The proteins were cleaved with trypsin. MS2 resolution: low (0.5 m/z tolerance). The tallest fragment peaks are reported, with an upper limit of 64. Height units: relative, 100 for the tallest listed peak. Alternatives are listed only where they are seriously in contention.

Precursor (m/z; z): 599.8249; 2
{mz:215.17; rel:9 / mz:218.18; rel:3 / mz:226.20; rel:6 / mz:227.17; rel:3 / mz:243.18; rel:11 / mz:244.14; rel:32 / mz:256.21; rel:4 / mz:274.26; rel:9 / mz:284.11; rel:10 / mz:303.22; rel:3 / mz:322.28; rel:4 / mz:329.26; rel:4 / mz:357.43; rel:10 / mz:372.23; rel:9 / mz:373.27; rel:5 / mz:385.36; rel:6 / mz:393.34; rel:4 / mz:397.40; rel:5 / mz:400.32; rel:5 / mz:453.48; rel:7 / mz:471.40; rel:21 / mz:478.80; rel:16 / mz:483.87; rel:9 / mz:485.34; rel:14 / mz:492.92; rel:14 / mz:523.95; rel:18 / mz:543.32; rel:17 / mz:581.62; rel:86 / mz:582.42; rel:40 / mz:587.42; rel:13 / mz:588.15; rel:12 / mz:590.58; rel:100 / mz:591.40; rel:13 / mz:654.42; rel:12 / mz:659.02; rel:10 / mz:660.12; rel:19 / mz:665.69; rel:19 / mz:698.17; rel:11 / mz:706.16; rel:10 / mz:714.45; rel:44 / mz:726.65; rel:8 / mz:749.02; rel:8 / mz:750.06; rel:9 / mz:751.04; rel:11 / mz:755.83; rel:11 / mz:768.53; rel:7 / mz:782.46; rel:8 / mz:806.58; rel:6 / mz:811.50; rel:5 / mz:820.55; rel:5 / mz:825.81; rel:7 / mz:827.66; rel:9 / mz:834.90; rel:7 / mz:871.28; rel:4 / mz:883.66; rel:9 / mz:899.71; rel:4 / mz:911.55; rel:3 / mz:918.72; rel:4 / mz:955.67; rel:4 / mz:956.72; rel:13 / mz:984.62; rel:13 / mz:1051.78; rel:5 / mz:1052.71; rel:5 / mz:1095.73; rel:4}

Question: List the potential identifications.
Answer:
1) LEELPENARK - 99%

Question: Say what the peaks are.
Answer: 215.17 (a2+), 226.20 (b2-NH3+), 243.18 (b2+), 303.22 (y2+), 372.23 (b3+), 471.40 (y4-NH3+), 478.80 (y8++), 485.34 (b4+), 543.32 (y9++), 590.58 (prec-H2O++), 714.45 (y6+), 827.66 (y7+), 956.72 (y8+)

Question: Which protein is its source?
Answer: Adenylosuccinate synthetase (purA, P65884), residues 386 to 395.

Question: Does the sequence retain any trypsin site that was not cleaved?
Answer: The number of missed sites is 1: after R9.

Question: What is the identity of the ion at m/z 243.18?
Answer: The ion b2+ gives the peak at m/z 243.18; it corresponds to the first 2 residues (LE), charge 1+.